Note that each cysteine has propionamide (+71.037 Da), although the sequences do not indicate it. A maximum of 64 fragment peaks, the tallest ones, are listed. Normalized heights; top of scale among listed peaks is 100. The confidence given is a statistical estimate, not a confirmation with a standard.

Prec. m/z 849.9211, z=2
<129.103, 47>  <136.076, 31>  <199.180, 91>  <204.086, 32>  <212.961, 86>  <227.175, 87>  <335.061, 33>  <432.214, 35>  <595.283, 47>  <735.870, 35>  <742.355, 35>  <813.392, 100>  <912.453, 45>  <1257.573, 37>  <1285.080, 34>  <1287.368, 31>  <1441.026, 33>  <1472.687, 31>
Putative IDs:
- LITNSEEVAFYNGNK	99%
PTMs: none
Elemental formula: C75H115N19O26
Explained intensity: 67%
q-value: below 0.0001
Species: Bos taurus
Precursor neutral mass: 1697.828 Da
Fragment matches: 129.10 (y1-H2O), 136.08 (imm. Y), 199.18 (a2), 227.18 (b2), 432.21 (y4), 595.28 (y5), 742.36 (y6), 813.39 (y7), 912.45 (y8), 1257.57 (y11), 1472.69 (y13)

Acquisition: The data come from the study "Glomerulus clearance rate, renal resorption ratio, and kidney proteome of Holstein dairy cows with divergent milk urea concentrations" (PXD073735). The sample was sourced from Bos taurus. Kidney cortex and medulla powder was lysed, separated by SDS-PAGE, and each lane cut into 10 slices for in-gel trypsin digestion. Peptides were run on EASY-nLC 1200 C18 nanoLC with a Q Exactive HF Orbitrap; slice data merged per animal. The peptides come from proteins digested with trypsin. Spectra from Q Exactive HF.